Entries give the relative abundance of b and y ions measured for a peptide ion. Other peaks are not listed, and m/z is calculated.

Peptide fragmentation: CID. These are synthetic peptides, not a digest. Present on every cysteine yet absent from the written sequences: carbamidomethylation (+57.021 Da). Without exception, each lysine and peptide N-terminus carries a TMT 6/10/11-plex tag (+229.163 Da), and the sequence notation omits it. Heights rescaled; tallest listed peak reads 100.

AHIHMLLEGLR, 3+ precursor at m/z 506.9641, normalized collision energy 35
-----
345.224[100] "y3"
484.771[77] "y8++"
410.228[60] "b5++"
587.351[49] "y5"
466.771[48] "b6++"
551.350[45] "b3"
831.476[38] "y7"
700.435[37] "y6"
438.266[24] "b2"
474.267[23] "y4"
523.313[20] "b7++"
616.345[12] "b9++"
541.313[10] "y9++"
175.119[7] "y1"
672.887[7] "b10++"
288.203[5] "y2"
688.409[4] "b4"
301.207[3] "b1"
416.241[3] "y7++"
350.721[2] "y6++"
609.842[2] "y10++"
968.535[2] "y8"
-----

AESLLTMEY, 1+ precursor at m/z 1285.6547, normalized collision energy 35
-----
1104.581[100] "b8"
743.450[45] "b5"
844.498[43] "b6"
630.366[28] "b4"
975.538[24] "b7"
517.282[14] "b3"
430.250[9] "b2"
-----

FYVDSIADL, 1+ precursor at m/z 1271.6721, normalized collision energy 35
-----
1140.578[100] "b8"
754.397[71] "b4"
954.513[41] "b6"
1025.551[38] "b7"
841.429[32] "b5"
639.370[13] "b3"
540.302[10] "b2"
377.239[3] "b1"
-----

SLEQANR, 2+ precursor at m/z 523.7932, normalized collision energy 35
-----
559.329[100] "b3"
488.258[95] "y4"
872.468[63] "b6"
758.425[58] "b5"
687.387[54] "b4"
430.286[36] "b2"
730.384[34] "y6"
175.119[23] "y1"
317.202[22] "b1"
289.162[18] "y2"
617.300[12] "y5"
360.199[9] "y3"
244.632[3] "y4++"
309.154[3] "y5++"
-----

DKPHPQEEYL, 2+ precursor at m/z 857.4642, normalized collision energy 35
-----
710.385[100] "b8++"
791.917[94] "b9++"
936.567[92] "b4"
778.362[91] "y6"
645.864[53] "b7++"
702.455[26] "b2"
581.343[25] "b6++"
1369.731[22] "y9"
345.197[21] "b1"
1012.473[15] "y8"
685.369[14] "y9++"
915.421[8] "y7"
799.508[4] "b3"
517.313[3] "b5++"
681.309[2] "y5"
553.250[1] "y4"
1033.620[1] "b5"
1161.678[1] "b6"
-----